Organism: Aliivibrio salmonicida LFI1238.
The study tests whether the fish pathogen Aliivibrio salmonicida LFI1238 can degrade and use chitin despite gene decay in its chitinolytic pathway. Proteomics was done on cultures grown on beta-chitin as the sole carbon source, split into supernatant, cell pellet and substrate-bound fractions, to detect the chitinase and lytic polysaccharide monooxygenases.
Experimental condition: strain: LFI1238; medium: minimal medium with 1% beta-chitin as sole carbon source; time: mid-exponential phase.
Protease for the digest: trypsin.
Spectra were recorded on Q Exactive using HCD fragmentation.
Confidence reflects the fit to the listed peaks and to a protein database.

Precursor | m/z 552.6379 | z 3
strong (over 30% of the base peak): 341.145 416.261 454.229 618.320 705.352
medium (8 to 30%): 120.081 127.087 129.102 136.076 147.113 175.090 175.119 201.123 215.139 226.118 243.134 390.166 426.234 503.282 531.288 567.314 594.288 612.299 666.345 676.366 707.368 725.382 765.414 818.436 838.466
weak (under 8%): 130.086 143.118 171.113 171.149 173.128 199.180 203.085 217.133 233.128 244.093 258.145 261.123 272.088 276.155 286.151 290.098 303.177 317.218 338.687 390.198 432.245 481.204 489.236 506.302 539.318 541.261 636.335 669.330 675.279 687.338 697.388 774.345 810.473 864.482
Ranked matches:
* LPQDISAIISSDLQR | high
Formula: C71H122N20O25
Theoretical neutral mass: 1654.8890 Da
Mass error: +1.7 ppm
Intensity explained: 65%
Cleavages seen: 10 of 14
Source protein: Tol-Pal system protein TolB (tolB, B6EGK3)
Location: 51-65
Residues the ladder does not order: L1-D4, S6-A7
Fragment matches: 175.12 [y1], 303.18 [y2], 416.26 [y3], 531.29 [y4], 618.32 [y5], 705.35 [y6], 818.44 [y7], 454.23 [b4], 567.31 [b5], 725.38 [b7], 838.47 [b8], 286.15 [y2-NH3], 687.34 [y6-H2O], 636.34 [b6-H2O], 707.37 [b7-H2O], 426.23 [a4], 539.32 [a5], 697.39 [a7], 810.47 [a8], 173.13 [IS-CO internal], 201.12 [IS internal], 226.12 [PQ internal], 244.09 [QD internal], 272.09 [SSD-H2O internal], 290.10 [SSD internal], 341.15 [PQD internal], 541.26 [PQDIS internal], 612.30 [PQDISA internal]
Probable second peptide in the scan: AMTPYEVVVYLNEK/3 at m/z 552.62, with 147.11 [y1], 203.09 [b2], 276.16 [y2], 390.20 [y3], 503.28 [y4], 666.35 [y5], 765.41 [y6], 864.48 [y7]